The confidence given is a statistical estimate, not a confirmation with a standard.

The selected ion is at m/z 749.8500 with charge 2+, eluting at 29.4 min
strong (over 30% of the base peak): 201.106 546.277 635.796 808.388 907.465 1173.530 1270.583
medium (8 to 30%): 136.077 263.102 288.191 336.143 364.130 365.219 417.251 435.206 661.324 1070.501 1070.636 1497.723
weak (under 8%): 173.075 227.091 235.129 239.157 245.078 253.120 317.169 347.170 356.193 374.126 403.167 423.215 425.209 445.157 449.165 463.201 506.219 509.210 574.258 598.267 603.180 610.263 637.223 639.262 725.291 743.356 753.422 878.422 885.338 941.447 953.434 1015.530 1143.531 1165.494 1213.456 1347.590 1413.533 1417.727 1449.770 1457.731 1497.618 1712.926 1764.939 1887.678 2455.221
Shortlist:
#1 EVPCYVFDEELR - secure, 99%
PTMs: none | Error: +3.0 ppm | Bonds covered: 7 of 11 | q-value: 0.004 | Protein's organism: Homo sapiens | Neutral mass: 1497.685 Da
Peak assignments: immonium Y at 136.077; int DE at 245.078; int FD at 263.102; y3 at 417.251; int VPCY at 463.201; y10^2 at 635.796; y5 at 661.324; y6 at 808.388; y7 at 907.465; y8 at 1070.501; y9 at 1173.530; y10 at 1270.583

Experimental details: Sampled organism(s): Homo sapiens. Data were acquired on peptides that had not been treated with a protease. The mass spectrometer was TripleTOF 5600.